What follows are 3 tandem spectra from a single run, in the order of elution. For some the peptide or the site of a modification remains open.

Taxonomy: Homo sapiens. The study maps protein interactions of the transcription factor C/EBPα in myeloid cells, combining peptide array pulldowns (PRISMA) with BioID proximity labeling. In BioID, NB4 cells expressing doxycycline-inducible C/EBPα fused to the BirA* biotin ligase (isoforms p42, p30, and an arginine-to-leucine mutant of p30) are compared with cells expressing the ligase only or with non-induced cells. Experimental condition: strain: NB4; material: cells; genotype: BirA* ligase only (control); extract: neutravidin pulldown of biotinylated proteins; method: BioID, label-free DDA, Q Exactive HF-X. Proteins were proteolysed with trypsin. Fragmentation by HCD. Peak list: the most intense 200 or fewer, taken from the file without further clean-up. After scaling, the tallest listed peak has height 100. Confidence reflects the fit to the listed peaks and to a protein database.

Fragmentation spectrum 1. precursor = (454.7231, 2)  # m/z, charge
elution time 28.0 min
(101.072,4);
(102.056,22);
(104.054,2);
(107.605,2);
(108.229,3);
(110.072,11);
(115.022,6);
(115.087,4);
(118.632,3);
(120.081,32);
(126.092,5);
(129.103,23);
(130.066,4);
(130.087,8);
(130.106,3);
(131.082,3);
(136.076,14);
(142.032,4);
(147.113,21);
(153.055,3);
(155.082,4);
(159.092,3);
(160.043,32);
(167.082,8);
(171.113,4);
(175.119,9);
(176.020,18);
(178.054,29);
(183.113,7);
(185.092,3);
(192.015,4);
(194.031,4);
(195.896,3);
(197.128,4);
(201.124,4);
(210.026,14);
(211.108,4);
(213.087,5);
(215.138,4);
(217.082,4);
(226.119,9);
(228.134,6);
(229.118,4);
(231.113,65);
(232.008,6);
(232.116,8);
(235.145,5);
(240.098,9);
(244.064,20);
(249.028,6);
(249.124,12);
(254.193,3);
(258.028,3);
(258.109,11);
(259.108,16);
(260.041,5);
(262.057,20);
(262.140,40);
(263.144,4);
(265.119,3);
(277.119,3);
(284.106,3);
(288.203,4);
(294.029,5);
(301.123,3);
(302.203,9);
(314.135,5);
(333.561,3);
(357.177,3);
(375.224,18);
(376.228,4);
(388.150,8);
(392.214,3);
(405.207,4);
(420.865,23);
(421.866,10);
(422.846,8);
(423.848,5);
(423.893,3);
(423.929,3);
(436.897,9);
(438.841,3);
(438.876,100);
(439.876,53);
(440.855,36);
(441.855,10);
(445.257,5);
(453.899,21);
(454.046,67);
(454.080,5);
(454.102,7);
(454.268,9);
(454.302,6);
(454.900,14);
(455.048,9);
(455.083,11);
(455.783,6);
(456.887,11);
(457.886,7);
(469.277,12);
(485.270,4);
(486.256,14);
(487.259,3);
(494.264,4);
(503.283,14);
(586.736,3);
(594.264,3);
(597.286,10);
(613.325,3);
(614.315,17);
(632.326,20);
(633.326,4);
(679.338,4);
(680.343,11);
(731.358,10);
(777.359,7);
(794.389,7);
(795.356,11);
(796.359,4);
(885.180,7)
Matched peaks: y1+ = 147.113, y2+ = 262.140, y3+ = 375.224, y4+ = 503.283, y5+ = 632.326, b2+ = 277.119, y1-H2O+ = 129.103, y1-NH3+ = 130.087, y4-H2O+ = 485.270, y4-NH3+ = 486.256, y5-H2O+ = 614.315, b2-H2O+ = 259.108, b3-H2O+ = 388.150, a1+ = 102.056, a2+ = 249.124, internal QID = 357.177, Imm-Q = 101.072, Imm-F = 120.081, y1-H2O+ M+1 = 130.106, y2+ M+1 = 263.144, y3+ M+1 = 376.228, y4-NH3+ M+1 = 487.259, y5+ M+1 = 633.326
First choice: EFEQIDK
Confidence: 0.90
Alternatives: none
Modifications: none
Share of listed intensity explained: 23%
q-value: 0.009
From protein: Tyrosine-protein phosphatase non-receptor type 1 (PTPN1, P18031)
Order not shown by the fragments: E1-F2

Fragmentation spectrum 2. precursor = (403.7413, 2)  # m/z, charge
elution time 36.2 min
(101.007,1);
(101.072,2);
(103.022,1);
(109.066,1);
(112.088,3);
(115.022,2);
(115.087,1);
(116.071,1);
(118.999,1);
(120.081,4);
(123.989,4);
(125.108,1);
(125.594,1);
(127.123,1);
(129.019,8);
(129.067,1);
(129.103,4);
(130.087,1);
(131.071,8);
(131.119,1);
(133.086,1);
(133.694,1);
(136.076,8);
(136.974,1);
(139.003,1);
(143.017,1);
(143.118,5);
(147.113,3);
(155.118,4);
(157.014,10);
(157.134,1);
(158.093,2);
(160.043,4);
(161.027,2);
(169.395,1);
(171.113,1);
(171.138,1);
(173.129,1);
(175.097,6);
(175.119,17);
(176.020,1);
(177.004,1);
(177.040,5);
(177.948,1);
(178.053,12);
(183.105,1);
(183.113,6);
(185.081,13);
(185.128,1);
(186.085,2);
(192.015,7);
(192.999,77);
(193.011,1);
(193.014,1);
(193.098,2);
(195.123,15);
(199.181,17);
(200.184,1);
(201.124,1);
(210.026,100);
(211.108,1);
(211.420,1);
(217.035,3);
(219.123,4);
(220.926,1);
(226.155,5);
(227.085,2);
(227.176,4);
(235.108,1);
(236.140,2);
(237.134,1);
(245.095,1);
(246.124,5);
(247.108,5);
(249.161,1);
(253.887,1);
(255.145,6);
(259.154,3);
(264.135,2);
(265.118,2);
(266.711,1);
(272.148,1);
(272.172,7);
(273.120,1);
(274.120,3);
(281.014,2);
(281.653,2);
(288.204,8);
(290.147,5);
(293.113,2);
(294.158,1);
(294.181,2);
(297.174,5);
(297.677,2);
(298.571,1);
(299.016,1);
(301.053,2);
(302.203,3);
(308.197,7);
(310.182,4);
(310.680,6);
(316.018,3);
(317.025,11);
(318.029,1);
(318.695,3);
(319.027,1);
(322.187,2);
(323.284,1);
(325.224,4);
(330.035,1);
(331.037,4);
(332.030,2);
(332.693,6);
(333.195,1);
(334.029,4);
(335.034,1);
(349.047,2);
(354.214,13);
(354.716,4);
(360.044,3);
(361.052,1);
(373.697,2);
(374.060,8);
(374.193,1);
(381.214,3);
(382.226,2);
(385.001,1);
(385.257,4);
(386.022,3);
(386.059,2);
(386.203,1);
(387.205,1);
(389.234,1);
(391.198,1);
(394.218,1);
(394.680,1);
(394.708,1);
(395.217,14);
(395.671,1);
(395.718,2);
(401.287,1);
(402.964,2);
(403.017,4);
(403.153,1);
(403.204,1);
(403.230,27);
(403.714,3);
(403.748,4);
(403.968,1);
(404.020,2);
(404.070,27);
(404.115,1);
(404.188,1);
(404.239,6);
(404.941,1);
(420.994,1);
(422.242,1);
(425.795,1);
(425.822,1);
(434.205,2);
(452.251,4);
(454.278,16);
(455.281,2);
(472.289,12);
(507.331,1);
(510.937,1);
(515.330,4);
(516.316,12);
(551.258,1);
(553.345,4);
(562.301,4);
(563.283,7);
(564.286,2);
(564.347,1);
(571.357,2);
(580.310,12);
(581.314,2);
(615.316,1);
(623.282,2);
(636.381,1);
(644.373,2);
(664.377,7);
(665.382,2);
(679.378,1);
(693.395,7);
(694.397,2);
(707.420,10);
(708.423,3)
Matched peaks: y1+ = 147.113, y2+ = 294.181, y3+ = 381.214, y4+ = 452.251, y5+ = 580.310, y6+ = 693.395, b2+ = 227.176, y1-H2O+ = 129.103, y1-NH3+ = 130.087, y5-H2O+ = 562.301, y5-NH3+ = 563.283, y5-H2O++ = 281.653, a2+ = 199.181, Imm-Q = 101.072, Imm-F = 120.081, a2+ M+1 = 200.184, y5-NH3+ M+1 = 564.286, y5+ M+1 = 581.314, y6+ M+1 = 694.397
First choice: LLQASFK
Confidence: 0.90
Alternatives: none
Modifications: none
Share of listed intensity explained: 10%
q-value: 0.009
From protein: Microtubule-associated protein RP/EB family member 2 (MAPRE2, Q15555)
Order not shown by the fragments: none

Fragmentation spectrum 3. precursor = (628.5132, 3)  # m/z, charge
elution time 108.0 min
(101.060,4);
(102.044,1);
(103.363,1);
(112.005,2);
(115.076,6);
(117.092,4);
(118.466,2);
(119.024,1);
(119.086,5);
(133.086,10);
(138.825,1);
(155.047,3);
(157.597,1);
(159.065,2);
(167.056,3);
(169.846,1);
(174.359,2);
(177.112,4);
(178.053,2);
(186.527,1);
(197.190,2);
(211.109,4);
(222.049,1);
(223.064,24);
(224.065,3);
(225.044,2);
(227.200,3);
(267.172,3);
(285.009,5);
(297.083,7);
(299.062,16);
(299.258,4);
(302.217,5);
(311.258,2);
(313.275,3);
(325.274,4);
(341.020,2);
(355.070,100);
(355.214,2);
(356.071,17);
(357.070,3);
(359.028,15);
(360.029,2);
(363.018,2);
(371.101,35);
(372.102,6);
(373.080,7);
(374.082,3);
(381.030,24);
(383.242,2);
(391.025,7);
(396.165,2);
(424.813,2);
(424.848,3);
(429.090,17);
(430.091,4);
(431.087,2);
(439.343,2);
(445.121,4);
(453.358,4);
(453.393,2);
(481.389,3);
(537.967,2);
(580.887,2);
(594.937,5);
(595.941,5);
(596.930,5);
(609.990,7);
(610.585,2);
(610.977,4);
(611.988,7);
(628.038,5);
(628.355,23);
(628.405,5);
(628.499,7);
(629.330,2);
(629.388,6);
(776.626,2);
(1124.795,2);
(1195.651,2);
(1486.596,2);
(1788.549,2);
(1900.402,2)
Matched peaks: no assignments
First choice: unassigned